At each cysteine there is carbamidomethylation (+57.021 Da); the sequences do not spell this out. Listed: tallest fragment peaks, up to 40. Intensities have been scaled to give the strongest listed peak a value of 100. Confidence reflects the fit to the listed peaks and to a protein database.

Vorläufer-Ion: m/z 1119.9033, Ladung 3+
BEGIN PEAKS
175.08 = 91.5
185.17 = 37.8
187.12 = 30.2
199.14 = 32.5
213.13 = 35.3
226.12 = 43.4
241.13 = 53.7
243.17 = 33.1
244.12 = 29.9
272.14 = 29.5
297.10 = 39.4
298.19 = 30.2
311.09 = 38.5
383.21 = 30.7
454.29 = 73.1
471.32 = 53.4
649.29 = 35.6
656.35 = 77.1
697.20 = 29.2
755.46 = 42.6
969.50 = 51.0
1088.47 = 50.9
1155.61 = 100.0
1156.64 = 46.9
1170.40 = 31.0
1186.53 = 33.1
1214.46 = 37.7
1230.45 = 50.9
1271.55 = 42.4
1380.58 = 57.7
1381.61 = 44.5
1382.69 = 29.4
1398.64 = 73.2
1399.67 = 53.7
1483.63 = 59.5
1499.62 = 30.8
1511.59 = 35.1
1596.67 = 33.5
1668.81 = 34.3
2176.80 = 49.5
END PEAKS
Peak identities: -
Candidates: unassigned
Neutral mass: 3356.688 Da

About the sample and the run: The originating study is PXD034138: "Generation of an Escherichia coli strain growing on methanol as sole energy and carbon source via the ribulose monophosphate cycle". Organism: Escherichia coli. Sample conditions: material: cells. The protease used was trypsin. For these measurements the instrument was Orbitrap Fusion Lumos. Fragment tolerance: 0.5 m/z.